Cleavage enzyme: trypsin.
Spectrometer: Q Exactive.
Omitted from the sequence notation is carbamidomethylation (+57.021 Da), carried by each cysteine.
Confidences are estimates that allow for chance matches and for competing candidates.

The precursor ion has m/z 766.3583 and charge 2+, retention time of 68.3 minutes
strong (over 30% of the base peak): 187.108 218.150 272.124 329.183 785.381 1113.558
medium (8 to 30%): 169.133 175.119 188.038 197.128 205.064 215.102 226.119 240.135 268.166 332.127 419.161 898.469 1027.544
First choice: DVGM(+15.99)SQIYQFEAK [0.99]
PTMs: oxidation on M4
Formula: C67H102N16O23S
Theoretical neutral mass: 1530.7024 Da
Error: -0.3 ppm
Intensity explained: 77%
Backbone bonds with an ion: 6 of 12
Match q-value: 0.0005
Neutral mass: 1530.702 Da
Order not shown by the fragments: D1-V2, S5-Q6, Y8-E11, A12-K13
Fragment ions: 187.108 = a2, 785.381 = y6, 1113.558 = y9, 272.124 = b3, 218.150 = y2, 329.183 = y3-H2O, 215.102 = b2, 419.161 = b4, 898.469 = y7, 205.064 = int. GM(+15.99)